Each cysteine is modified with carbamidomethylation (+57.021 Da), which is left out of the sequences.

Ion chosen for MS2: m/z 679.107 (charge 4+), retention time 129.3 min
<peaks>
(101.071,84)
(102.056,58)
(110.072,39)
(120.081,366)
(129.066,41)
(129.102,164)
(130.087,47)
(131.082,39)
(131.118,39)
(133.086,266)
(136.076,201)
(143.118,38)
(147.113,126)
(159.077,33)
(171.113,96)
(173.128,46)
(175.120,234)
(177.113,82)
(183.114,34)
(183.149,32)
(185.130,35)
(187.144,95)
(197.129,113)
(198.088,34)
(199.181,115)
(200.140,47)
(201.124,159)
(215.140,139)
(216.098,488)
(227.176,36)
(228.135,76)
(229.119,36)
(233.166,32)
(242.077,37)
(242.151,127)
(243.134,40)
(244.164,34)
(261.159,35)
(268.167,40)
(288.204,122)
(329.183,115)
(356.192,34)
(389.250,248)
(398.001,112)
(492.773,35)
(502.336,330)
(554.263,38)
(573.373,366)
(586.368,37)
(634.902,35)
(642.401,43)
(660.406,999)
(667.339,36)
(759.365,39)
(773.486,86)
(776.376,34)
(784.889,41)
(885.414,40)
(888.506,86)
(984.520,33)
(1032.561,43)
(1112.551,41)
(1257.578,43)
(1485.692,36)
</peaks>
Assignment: TNIQNLNQLREDELGSDISALTLR (confident)
Mods: none; Monoisotopic mass: 2712.4042 Da; Intensity explained: 67%; Bonds covered: 11 of 23; Protein: A-kinase anchor protein 9 (AKAP9, Q99996); Taxon: Homo sapiens; Observed mass: 2712.399 Da; Residues whose order the peaks leave open: T1-N2, Q4-E13, G15-D17
Assignments: 101.07 imm(Q) | 102.06 imm(E) | 131.08 int. SA-CO | 143.12 int. LG-CO | 159.08 int. SA | 171.11 int. LG | 173.13 int. IS-CO | 175.12 y1 | 183.11 int. IS-H2O | 185.13 int. AL | 187.14 int. LT-CO | 197.13 int. LT-H2O | 198.09 b2-H2O | 200.14 int. NI-CO | 201.12 int. IS | 215.14 int. LT | 216.10 b2 | 228.14 int. NI | 229.12 int. DI | 242.15 int. IQ | 243.13 int. EL | 288.20 y2 | 329.18 b3 | 356.19 int. NIQ | 389.25 y3 | 502.34 y4 | 554.26 b5-NH3 | 573.37 y5 | 642.40 y6-H2O | 660.41 y6 | 667.34 b6-NH3 | 773.49 y7 | 776.38 b13-NH3++ | 784.89 b13++ | 1032.56 y10

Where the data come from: The sample was sourced from Homo sapiens. The study identifies the protein content of purified human centrosomes. Two independently prepared centrosome fractions were analysed by nanoLC-MS/MS and their protein contents compared. Experimental condition: material: purified centrosomes; extract: centrosome fraction; method: nanoLC-MS/MS, Q Exactive. Digestion of the proteins employed trypsin. These are HCD spectra.